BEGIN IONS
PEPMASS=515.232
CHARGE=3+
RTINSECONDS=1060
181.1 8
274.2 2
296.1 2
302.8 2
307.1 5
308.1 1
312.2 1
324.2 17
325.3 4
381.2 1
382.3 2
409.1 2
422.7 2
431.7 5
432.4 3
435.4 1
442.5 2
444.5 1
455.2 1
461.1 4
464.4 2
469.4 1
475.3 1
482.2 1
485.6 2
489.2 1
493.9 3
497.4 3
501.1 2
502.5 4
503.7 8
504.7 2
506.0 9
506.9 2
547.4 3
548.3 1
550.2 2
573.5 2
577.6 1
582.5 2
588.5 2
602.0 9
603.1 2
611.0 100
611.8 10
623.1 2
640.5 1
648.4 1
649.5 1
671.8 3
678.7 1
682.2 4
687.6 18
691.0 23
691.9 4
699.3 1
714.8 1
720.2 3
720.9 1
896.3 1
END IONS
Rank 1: YC(cam)GEGDVDTPFRK 99%
Modified residues: carbamidomethylation on C2; Theoretical neutral mass: 1542.6773 Da; Share of listed intensity explained: 55%; Precursor neutral mass: 1542.674 Da
Matched peaks: [(547.4, "y4"), (431.7, "y7++"), (582.5, "y10++"), (611.0, "y11++"), (691.0, "y12++"), (461.1, "y12+++"), (324.2, "b2"), (682.2, "b6"), (602.0, "y11-H2O++"), (548.3, "y4 M+1")]

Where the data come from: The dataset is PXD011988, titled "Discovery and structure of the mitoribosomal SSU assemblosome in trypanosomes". Origin (species): Trypanosoma brucei brucei TREU927. Sample conditions: strain: TREU927; material: affinity-purified mitoribosomal small subunit assembly intermediate. For digestion, trypsin was used. Acquired on LTQ Orbitrap Elite. MS2 resolution: low (0.5 m/z tolerance).